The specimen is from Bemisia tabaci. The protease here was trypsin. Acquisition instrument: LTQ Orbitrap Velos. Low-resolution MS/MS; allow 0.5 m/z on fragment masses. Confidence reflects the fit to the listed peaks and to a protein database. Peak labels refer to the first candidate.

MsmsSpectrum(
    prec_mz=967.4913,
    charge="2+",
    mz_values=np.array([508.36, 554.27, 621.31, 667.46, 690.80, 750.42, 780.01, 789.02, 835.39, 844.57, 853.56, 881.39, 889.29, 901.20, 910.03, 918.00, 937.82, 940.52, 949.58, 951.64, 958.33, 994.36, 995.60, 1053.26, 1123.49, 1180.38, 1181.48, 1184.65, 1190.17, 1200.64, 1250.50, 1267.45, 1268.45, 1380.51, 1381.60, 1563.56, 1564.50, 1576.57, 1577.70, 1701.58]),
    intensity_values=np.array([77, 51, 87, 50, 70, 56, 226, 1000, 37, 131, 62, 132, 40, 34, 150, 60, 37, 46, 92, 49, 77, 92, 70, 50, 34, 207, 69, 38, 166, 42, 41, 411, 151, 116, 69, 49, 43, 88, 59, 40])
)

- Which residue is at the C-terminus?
  Lysine, i.e. K.

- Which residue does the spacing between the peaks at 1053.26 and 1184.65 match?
  The gap equals 131.39 and corresponds to methionine (M), which has a residue mass of 131.04.

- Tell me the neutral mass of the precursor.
  Evaluating 2 × (m/z − 1.00728) gives 1932.968 Da.

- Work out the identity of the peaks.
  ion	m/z
y4	508.36
b5	554.27
y5	621.31
b6	667.46
y12 2+	690.80
y6	750.42
y14-H2O 2+	780.01
y14 2+	789.02
y15-H2O 2+	844.57
y15 2+	853.56
y7	881.39
y16 2+	910.03
b9	940.52
prec-H2O 2+	958.33
y8	994.36
b10	1053.26
y9	1123.49
y10	1180.38
y10 isotope	1181.48
b11	1184.65
y11-NH3	1250.50
y11	1267.45
y11 isotope	1268.45
y12	1380.51
y12 isotope	1381.60
b14	1563.56
b14 isotope	1564.50
y14	1576.57
y14 isotope	1577.70

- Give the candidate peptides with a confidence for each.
  DLEPVISGEIMELHHSK
Reliability: confident

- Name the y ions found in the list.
  y4, y5, y6, y7, y8, y9, y10, y11, y12, y14, y15 and y16.

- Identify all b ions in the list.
  b5, b6, b9, b10, b11 and b14.